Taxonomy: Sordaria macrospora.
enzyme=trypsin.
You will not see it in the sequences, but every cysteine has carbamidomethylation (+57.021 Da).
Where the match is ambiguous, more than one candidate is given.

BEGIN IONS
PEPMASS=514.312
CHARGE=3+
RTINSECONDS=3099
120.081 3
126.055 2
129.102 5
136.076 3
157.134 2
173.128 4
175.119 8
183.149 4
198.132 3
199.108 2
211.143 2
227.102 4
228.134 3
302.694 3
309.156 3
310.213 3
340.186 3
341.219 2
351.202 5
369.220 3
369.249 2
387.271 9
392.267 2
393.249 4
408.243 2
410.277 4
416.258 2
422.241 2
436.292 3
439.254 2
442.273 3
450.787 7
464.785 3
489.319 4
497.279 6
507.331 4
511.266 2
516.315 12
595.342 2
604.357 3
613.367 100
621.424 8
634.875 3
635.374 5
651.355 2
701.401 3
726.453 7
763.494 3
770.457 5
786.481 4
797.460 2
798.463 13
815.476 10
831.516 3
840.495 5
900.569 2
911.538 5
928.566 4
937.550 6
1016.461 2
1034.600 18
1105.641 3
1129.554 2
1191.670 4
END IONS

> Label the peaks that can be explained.
175.119 (y1), 387.271 (y3), 516.315 (y4), 613.367 (y5), 726.453 (y6), 840.495 (y7), 937.550 (y8), 1034.600 (y9), 1105.641 (y10), 436.292 (b4), 507.331 (b5), 302.694 (b6 2+), 815.476 (b8), 408.243 (b8 2+), 928.566 (b9), 464.785 (b9 2+), 489.319 (b5-H2O), 797.460 (b8-H2O), 911.538 (b9-NH3), 900.569 (a9), 183.149 (int. PI-CO), 199.108 (int. PE-CO), 211.143 (int. PI), 227.102 (int. PE), 228.134 (int. NL), 309.156 (int. PPN), 340.186 (int. LPE), 410.277 (int. PIKA), 422.241 (int. PPNL), 439.254 (int. PELV)

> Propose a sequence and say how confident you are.
PPIKAPPNLPELVR, secure, 99%

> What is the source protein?
5',5'''-P-1,P-4-tetraphosphate phosphorylase 2 (SMACR_12879, A0A8S8ZGK1), residues 10 to 23.

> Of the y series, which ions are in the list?
y1, y3, y4, y5, y6, y7, y8, y9 and y10.

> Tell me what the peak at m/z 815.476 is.
Peak m/z 815.476 -> b8: the first 8 residues (PPIKAPPN), charge 1+.

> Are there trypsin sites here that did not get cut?
It contains 1, located after K4.